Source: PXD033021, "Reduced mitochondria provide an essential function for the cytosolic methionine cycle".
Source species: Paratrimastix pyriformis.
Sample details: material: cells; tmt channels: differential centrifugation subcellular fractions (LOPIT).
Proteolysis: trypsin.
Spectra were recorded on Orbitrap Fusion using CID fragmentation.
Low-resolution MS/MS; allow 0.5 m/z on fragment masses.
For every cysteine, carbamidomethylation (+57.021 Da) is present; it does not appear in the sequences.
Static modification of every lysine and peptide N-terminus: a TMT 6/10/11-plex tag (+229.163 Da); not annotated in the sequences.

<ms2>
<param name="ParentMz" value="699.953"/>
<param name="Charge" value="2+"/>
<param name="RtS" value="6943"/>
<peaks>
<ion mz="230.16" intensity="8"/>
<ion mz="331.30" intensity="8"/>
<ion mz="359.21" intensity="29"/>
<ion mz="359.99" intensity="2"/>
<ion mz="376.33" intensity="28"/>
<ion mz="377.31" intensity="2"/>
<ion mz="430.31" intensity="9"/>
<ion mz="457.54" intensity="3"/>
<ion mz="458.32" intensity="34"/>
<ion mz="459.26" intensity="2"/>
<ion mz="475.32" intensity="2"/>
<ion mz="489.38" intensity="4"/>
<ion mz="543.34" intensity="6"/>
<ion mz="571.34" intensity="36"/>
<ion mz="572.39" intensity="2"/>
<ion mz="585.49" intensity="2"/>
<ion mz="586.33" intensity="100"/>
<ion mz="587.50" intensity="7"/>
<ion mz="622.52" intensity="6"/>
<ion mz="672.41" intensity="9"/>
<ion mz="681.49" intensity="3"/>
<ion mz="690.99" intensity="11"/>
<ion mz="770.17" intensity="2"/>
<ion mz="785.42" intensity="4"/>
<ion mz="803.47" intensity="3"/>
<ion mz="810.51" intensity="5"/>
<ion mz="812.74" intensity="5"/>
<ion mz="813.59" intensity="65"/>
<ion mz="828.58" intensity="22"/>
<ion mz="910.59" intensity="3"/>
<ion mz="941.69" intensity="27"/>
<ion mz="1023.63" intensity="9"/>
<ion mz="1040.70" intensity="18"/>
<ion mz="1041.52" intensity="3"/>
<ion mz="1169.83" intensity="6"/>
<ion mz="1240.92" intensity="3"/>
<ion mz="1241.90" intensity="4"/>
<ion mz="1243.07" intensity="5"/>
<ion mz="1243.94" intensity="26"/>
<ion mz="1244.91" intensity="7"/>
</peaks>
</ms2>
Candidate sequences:
#1 EVIELPIK | 99%
Calculated monoisotopic mass: 1397.8899 Da
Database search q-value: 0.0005
Protein: 26S proteasome regulatory subunit 8 (PAPYR_6865, A0ABQ8UED2)
Organism: Paratrimastix pyriformis
Explained peaks:
331.30,a1
359.21,b1
376.33,y1
377.31,y1 isotope
430.31,a2
458.32,b2
459.26,b2 isotope
489.38,y2
543.34,a3
571.34,b3
572.39,b3 isotope
586.33,y3
587.50,y3 isotope
672.41,a4
681.49,y4-H2O
690.99,precursor-H2O 2+
785.42,a5
810.51,y5-H2O
813.59,b5
828.58,y5
910.59,b6
941.69,y6
1023.63,b7
1040.70,y7
1041.52,y7 isotope